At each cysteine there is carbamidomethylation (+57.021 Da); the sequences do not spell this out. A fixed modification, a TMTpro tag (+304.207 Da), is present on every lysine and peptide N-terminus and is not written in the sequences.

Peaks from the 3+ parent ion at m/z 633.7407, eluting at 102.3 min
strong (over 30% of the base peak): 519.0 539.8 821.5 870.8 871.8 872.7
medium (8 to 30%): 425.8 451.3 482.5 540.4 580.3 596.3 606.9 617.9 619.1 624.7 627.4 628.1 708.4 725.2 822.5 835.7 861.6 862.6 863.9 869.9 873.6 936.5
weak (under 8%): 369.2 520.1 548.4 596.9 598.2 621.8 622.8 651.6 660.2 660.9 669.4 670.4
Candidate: KLIDIQEK, 50% or KIIDIQEK, 50%
I/L variants: identical fragment masses.
Precursor neutral mass: 1898.200 Da
Ion assignments for the leading candidate:
y1+	451.3
y2+	580.3
y3+	708.4
y4+	821.5
y5+	936.5
b1++	369.2
b2++	425.8
b3++	482.5
b4++	539.8
b5++	596.3
b6++	660.9
b7++	725.2
b6-H2O++	651.6
prec-H2O+++	628.1

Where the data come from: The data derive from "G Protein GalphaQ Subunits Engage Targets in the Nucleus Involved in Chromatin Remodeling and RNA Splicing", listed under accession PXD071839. The sample was prepared from Homo sapiens. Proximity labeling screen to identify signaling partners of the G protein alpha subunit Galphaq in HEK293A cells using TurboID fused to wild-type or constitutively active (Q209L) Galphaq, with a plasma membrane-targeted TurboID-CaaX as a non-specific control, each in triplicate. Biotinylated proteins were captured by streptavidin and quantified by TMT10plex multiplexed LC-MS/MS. Experimental condition: strain: HEK293A; material: cells; extract: streptavidin pulldown of biotinylated proteins; multiplexed conditions: Galphaq(Q209L)-TurboID, Galphaq(wild type)-TurboID, TurboID-CaaX control. Digest: trypsin. Instrument: Orbitrap Fusion (fragmentation by CID). Fragment tolerance: 0.5 m/z.